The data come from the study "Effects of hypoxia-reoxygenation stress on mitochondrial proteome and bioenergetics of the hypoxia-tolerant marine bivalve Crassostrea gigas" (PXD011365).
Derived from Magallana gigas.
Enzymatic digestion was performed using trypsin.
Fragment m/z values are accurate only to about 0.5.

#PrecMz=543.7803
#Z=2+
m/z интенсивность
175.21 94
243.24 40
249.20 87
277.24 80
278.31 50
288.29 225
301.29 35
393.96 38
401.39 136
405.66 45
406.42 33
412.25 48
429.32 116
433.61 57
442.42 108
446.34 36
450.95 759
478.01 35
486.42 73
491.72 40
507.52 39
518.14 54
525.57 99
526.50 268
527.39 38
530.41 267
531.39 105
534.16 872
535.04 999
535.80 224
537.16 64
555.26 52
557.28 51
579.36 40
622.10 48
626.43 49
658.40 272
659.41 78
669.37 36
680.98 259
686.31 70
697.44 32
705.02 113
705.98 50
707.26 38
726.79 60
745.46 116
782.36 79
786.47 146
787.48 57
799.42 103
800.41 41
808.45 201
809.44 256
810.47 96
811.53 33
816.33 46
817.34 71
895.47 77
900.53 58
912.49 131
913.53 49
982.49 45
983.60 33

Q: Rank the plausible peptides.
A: DANQQEILR
Probability correct: 99%

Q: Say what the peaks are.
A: 535.04 (p-H2O^2+); 450.95 (y7^2+); 658.40 (y5); 530.41 (y4); 288.29 (y2); 786.47 (y6); 401.39 (y3); 912.49 (b8); 429.32 (b4); 531.39 (y4 13C); 799.42 (b7); 175.21 (y1); 782.36 (b7-NH3); 659.41 (y5 13C); 895.47 (b8-NH3); 486.42 (y8^2+); 686.31 (b6); 900.53 (y7); 787.48 (y6 13C); 557.28 (b5); 913.53 (b8 13C); 412.25 (b4-NH3); 800.41 (b7 13C); 669.37 (b6-NH3); 301.29 (b3)

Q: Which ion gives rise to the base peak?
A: m/z 535.04 is identified as p-H2O^2+, representing the whole peptide after loss of water.

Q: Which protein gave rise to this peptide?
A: Phospholipid scramblase 2 (CGI_10008974, K1Q841), residues 160 to 168 (shared; other genes: 1).

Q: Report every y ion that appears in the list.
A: y1, y2, y3, y4, y5, y6, y7 and y8.

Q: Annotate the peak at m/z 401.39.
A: m/z: 401.39 | Ion: y3 | Description: the last 3 residues (ILR), charge 1+